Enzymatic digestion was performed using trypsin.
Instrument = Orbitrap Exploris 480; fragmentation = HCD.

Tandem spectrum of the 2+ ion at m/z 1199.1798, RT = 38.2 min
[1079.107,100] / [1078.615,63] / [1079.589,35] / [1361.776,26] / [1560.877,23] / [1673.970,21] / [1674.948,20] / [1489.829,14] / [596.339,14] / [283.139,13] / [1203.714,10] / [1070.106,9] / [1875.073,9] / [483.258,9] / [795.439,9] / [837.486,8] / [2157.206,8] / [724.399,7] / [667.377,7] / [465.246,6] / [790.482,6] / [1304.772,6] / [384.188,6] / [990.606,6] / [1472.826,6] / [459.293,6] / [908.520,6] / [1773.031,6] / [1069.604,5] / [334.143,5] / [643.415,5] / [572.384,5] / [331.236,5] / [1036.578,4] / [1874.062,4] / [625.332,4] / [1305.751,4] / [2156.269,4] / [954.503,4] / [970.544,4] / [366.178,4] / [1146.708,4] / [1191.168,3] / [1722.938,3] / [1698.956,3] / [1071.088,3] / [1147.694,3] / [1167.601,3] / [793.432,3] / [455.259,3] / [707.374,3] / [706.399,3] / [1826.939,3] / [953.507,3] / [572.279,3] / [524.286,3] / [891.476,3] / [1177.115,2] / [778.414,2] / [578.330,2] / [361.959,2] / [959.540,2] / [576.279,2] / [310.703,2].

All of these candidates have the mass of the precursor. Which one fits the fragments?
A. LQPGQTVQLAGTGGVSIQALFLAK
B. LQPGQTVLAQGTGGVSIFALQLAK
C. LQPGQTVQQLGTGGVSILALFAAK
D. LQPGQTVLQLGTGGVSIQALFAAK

(B)

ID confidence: high
Peak assignments: 331.236 [y3]; 459.293 [y4]; 572.384 [y5]; 643.415 [y6]; 790.482 [y7]; 990.606 [y9]; 1146.708 [y11]; 1203.714 [y12]; 1304.772 [y13]; 1361.776 [y14]; 1489.829 [y15]; 1560.877 [y16]; 1673.970 [y17]; 1773.031 [y18]; 1874.062 [y19]; 1078.615 [y22^2]; 524.286 [b5]; 625.332 [b6]; 724.399 [b7]; 837.486 [b8]; 908.520 [b9]; 1036.578 [b10]; 1472.826 [y15-NH3]; 1069.604 [y22-H2O^2]; 1070.106 [y22-NH3^2]; 706.399 [b7-H2O]; 707.374 [b7-NH3]; 891.476 [b9-NH3]; 283.139 [int(QPG)]; 384.188 [int(PGQT)]; 483.258 [int(PGQTV)]; 596.339 [int(PGQTVL)]; 1875.073 [y19+i]